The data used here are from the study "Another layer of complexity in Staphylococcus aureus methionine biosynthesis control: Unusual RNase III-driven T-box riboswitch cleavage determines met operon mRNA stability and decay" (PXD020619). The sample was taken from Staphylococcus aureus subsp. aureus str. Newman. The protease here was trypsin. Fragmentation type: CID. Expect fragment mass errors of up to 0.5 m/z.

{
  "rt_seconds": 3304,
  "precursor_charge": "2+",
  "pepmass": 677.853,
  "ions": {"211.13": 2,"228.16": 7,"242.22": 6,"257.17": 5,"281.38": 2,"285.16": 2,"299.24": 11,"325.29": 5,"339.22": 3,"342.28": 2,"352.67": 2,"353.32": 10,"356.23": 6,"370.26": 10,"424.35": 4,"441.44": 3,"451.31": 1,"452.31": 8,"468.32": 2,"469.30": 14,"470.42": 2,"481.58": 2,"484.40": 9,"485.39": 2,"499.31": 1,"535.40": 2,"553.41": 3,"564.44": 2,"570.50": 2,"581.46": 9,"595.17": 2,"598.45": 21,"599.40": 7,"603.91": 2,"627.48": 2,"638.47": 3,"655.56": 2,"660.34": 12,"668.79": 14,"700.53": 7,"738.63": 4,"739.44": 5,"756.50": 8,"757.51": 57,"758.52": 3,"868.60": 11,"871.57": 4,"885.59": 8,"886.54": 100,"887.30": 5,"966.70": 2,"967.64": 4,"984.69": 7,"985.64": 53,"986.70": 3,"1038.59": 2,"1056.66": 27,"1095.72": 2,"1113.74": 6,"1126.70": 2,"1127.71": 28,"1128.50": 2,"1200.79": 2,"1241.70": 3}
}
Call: LNAAVEGTDLESK[+8.0142], 0.99
Modified residues: a heavy SILAC label on K13; Chemical formula: C50[13C]6H95N13[15N]2O23; Calculated mass: 1353.6867 Da; Cleavages seen: 12 of 12; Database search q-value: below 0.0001; From protein: Superoxide dismutase [Mn/Fe] 1 (sodA, P0A0J1); Order not shown by the fragments: none
Assignments: 211.13 -> b2-NH3, 228.16 -> b2, 242.22 -> y2, 299.24 -> b3, 353.32 -> b4-NH3 or y3-H2O, 370.26 -> b4, 441.44 -> a5, 452.31 -> b5-NH3, 469.30 -> b5, 470.42 -> b5 13C, 484.40 -> y4, 485.39 -> y4 13C, 564.44 -> y11(2+), 581.46 -> b6-NH3 or y5-H2O, 598.45 -> b6, 599.40 -> y5, 627.48 -> a7, 638.47 -> b7-NH3, 668.79 -> parent-H2O(2+), 700.53 -> y6, 738.63 -> b8-H2O, 756.50 -> b8, 757.51 -> y7, 758.52 -> y7 13C, 868.60 -> y8-H2O, 871.57 -> b9, 886.54 -> y8, 966.70 -> b10-H2O, 984.69 -> b10, 985.64 -> y9, 986.70 -> y9 13C, 1038.59 -> y10-H2O, 1056.66 -> y10, 1113.74 -> b11, 1127.71 -> y11, 1200.79 -> b12, 1241.70 -> y12